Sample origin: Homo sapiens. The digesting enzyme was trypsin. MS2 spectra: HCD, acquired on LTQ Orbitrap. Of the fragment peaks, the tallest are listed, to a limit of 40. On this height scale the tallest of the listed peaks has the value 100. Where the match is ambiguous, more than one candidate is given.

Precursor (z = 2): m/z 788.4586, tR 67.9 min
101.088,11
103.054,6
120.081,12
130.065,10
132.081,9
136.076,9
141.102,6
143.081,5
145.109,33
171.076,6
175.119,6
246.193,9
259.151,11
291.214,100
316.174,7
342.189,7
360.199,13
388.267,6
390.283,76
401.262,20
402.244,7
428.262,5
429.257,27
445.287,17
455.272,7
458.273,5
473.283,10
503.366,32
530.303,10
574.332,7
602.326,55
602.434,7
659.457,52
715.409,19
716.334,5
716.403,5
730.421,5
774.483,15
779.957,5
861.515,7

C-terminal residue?
It is lysine (K).

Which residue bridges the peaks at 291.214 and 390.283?
With a residue mass of 99.068, valine (V) matches the gap of 99.069.

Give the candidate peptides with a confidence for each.
[+144.1021]-NTLELSN[+0.9840]GVIVK[+144.1021] (0.99)

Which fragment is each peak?
291.21: y1, 390.28: y2, 503.37: y3, 602.43: y4, 659.46: y5, 774.48: y6, 861.52: y7, 259.15: b1, 360.20: b2, 473.28: b3, 602.33: b4, 715.41: b5, 342.19: b2-H2O, 455.27: b3-H2O, 445.29: a3, 574.33: a4, 145.11: intact tag

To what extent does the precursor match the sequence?
The error is -6.1 ppm, given a calculated m/z of 788.4634.